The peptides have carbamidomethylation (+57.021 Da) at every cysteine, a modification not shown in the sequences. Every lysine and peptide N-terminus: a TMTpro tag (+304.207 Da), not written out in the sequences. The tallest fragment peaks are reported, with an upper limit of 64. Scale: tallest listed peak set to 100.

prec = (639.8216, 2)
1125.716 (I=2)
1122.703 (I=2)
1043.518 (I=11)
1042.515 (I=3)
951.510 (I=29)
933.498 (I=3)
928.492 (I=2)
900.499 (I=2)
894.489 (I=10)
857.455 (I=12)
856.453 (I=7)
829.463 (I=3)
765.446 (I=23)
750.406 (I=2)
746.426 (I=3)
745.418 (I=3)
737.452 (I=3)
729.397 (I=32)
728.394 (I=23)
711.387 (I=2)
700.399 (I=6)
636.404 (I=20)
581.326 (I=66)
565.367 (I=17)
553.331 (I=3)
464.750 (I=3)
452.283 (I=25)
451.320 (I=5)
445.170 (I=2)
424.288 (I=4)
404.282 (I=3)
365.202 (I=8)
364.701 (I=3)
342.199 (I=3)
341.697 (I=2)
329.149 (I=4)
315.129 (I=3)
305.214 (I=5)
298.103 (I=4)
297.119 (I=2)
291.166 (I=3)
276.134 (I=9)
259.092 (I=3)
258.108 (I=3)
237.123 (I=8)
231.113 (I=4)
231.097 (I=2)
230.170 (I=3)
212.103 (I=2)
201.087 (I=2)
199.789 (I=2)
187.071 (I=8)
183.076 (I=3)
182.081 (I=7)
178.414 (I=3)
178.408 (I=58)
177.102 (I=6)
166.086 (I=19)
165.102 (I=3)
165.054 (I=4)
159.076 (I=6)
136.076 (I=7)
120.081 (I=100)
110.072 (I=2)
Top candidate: FEFQADAF (prob. 0.99)
Mods: only the fixed ones; Calculated monoisotopic mass: 1277.6253 Da; Error: +2.6 ppm; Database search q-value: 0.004; Taxon: Homo sapiens; Precursor neutral mass: 1277.629 Da; Order not shown by the fragments: A5-D6
Fragment ions:
* 166.086 = y1 +F
* 237.123 = y2 +A
* 452.283 = b1 +F
* 581.326 = b2 +E
* 728.394 = b3 +F
* 856.453 = b4 +Q
* 1042.515 = b6 +AD
* 424.288 = a1
* 553.331 = a2
* 700.399 = a3
* 159.076 = int(AD-CO)
* 187.071 = int(AD)
* 258.108 = int(ADA)
* 276.134 = int(FQ)
* 315.129 = int(QAD)
* 120.081 = imm F
* 305.214 = tag ion

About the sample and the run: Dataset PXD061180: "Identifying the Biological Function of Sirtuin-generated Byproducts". Species sampled: Homo sapiens. Sample details: strain: HCT116; material: cell lysate; extract: soluble fraction after 48-58 °C heat gradient; multiplexed treatments: water control, O-acetyl-ADP-ribose, ADP-ribose, nicotinamide, NAD, AMP (1 mM each). The proteins underwent trypsin digestion. Fragmentation: HCD; instrument: Orbitrap Fusion Lumos.